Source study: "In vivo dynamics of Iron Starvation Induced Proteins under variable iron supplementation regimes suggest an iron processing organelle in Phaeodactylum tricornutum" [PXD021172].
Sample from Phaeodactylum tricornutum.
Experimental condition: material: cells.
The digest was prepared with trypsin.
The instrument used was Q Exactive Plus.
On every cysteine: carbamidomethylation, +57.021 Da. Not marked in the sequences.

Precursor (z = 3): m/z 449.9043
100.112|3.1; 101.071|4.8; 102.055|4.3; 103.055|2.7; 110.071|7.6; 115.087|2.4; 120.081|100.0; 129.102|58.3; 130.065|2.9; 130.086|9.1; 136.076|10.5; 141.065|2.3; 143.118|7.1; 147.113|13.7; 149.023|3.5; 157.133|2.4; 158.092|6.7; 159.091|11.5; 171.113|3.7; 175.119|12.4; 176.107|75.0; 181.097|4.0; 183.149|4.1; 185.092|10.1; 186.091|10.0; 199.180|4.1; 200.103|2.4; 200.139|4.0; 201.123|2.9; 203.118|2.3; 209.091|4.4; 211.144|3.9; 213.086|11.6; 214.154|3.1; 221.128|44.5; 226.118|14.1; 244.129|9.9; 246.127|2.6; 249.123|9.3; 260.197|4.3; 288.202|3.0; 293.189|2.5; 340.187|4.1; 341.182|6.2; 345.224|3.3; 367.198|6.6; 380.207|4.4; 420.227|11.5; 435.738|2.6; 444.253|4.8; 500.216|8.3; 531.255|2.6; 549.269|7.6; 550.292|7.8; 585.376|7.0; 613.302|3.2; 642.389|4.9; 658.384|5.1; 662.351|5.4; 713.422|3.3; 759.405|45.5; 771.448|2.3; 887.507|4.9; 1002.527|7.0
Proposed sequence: FTPDKPLECLK
Probability correct: 99%
PTMs: only the fixed ones
Monoisotopic mass: 1346.6904 Da
Explained intensity: 63%
Backbone bonds with an ion: 9 of 10
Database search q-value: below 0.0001
Protein: sulfate adenylyltransferase (PHATRDRAFT_42282, B7GA44)
Precursor neutral mass: 1346.691 Da
Interpreted peaks: y1 +K = 147.113, y2 +L = 260.197, y3 +C = 420.227, y4 +E = 549.269, y5 +L = 662.351, y6 +P = 759.405, y6²⁺ = 380.207, y7 +K = 887.507, y7²⁺ = 444.253, y8 +D = 1002.527, y9²⁺ +P = 550.292, y9³⁺ = 367.198, b2 +FT = 249.123, y1-H2O = 129.102, y1-NH3 = 130.086, y4-H2O = 531.255, y7-NH3²⁺ = 435.738, a2 = 221.128, int. PL-CO = 183.149, int. PD-CO = 185.092, int. PL = 211.144, int. PD = 213.086, int. DK = 244.129, int. PLE = 340.187, int. PDK = 341.182, int. PLEC = 500.216, int. PLECL = 613.302, Imm-E = 102.055, Imm-F = 120.081